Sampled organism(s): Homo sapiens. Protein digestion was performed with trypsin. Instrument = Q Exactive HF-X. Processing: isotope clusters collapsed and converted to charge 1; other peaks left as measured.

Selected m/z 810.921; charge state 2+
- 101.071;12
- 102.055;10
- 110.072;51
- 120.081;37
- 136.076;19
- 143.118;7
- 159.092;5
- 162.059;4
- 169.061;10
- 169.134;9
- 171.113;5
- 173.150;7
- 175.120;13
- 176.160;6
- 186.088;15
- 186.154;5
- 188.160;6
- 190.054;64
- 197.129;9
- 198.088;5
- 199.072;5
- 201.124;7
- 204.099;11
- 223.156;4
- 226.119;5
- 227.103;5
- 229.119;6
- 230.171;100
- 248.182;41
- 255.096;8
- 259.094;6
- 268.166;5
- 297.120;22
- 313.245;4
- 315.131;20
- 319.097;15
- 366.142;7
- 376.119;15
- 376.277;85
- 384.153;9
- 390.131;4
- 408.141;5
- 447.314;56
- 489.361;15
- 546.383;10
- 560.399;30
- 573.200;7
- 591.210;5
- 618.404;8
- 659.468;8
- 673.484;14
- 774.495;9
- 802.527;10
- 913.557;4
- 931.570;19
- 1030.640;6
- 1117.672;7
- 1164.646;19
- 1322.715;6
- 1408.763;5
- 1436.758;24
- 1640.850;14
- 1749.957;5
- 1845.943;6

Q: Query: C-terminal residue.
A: The residue is lysine (K).

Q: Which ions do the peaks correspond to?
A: 376.277 y(1); 447.314 y(2); 560.399 y(3); 673.484 y(4); 802.527 y(5); 931.570 y(6); 1030.640 y(7); 1117.672 y(8); 190.054 b(1); 319.097 b(2); 376.119 b(3); 591.210 b(5); 913.557 y(6)-18; 255.096 b(2)-64; 573.200 b(5)-18; 162.059 a(1); 297.120 int. EGQ-18; 315.131 int. EGQ; 101.071 Imm-Q; 102.055 Imm-E; 230.171 cleaved tag

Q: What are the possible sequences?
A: [+42.0106]-M[+15.9949]EGQSVEELLAK[+229.1629]
Probability correct: 99%